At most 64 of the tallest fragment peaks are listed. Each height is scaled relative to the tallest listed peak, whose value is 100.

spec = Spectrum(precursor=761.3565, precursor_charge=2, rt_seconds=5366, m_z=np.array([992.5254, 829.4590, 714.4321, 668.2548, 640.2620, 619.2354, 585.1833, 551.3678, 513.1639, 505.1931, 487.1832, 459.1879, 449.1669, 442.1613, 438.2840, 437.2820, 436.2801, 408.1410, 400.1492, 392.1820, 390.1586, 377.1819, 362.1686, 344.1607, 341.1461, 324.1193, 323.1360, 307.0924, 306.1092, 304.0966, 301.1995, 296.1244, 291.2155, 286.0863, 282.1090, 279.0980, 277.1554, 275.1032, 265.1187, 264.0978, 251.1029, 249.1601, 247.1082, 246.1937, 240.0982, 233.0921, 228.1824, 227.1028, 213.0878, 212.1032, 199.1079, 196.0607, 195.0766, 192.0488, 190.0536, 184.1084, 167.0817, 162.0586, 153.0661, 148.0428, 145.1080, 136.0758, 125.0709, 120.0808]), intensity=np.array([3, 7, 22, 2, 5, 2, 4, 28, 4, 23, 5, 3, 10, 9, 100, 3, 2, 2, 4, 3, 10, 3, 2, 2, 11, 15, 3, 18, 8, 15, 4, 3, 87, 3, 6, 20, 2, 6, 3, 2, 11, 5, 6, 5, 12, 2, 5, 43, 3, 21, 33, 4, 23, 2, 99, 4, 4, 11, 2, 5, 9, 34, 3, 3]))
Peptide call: [Acetyl]-M[Oxidation]NPEYDYLFK[iTRAQ4plex]
Match probability: 0.99
Modified residues: acetylation on the N-terminus, oxidation on M1 and an iTRAQ 4-plex tag on K10; Formula: C68[13C]3H100N13[15N]O21S; Calculated mass: 1520.6979 Da; Intensity explained: 77%; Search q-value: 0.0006; Observed mass: 1520.698 Da; Order not fixed by the main ion series: P3-E4
Peaks accounted for:
- Imm-F, 120.0808
- Imm-Y, 136.0758
- cleaved tag, 145.1080
- a1, 162.0586
- NP-CO internal, 184.1084
- b1, 190.0536
- PE-CO internal, 199.1079
- NP internal, 212.1032
- PE internal, 227.1028
- b2-CH4SO, 240.0982
- YL-CO internal, 249.1601
- YD-CO internal, 251.1029
- YL internal, 277.1554
- YD internal, 279.0980
- b2-H2O, 286.0863
- y1, 291.2155
- b2, 304.0966
- NPE-H2O internal, 323.1360
- NPE internal, 341.1461
- DYL internal, 392.1820
- EYD internal, 408.1410
- y2, 438.2840
- YDY internal, 442.1613
- PEYD internal, 505.1931
- b4-NH3, 513.1639
- y3, 551.3678
- PEYDY internal, 668.2548
- y4, 714.4321
- y5, 829.4590
- y6, 992.5254

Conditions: Sampled organism(s): Homo sapiens. Sample conditions: strain: HCT116; material: cells; health: colorectal cancer; itraq mix: metastatic clone (116, 117) vs non-metastatic parent clone (114, 115). Digested with trypsin. Analysis was carried out on LTQ Orbitrap Velos.